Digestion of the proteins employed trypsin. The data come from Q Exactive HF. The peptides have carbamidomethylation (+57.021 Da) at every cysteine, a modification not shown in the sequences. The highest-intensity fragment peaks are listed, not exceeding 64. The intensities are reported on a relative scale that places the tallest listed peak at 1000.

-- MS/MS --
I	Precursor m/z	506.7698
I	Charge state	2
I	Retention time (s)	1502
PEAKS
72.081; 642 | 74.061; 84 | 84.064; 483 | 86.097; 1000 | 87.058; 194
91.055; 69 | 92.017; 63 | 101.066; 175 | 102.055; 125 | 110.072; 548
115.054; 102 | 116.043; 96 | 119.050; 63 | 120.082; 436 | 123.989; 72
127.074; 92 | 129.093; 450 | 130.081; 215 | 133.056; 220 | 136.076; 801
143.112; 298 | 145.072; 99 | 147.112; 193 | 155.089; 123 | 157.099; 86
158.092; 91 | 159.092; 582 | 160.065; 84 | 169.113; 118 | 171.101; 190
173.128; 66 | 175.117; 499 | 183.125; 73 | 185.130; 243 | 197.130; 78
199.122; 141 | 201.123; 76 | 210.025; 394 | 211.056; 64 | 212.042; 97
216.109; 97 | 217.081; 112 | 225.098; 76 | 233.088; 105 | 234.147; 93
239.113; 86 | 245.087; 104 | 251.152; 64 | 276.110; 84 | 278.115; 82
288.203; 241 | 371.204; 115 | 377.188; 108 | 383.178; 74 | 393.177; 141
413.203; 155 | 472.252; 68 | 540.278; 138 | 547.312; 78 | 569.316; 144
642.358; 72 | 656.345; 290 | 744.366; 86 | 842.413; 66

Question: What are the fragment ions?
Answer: imm V 72.081, imm L/I 86.097, imm H 110.072, y1-NH3 158.092, imm W 159.092, y1 175.117, y2 288.203, y7-NH3^2+ 413.203, y5 569.316, y6 656.345, y7 842.413

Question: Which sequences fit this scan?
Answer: VAWSGSHIR
Conf.: 0.99
Not ruled out: none

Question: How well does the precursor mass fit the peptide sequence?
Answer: The calculated m/z is 506.7698, so the error is 0.0 ppm.

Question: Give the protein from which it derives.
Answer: Ryanodine receptor 2 (Ryr2, E9Q401), residues 282 to 290.

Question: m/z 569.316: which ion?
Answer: mz=569.316; ion=y5; description=the last 5 residues (GSHIR), charge 1+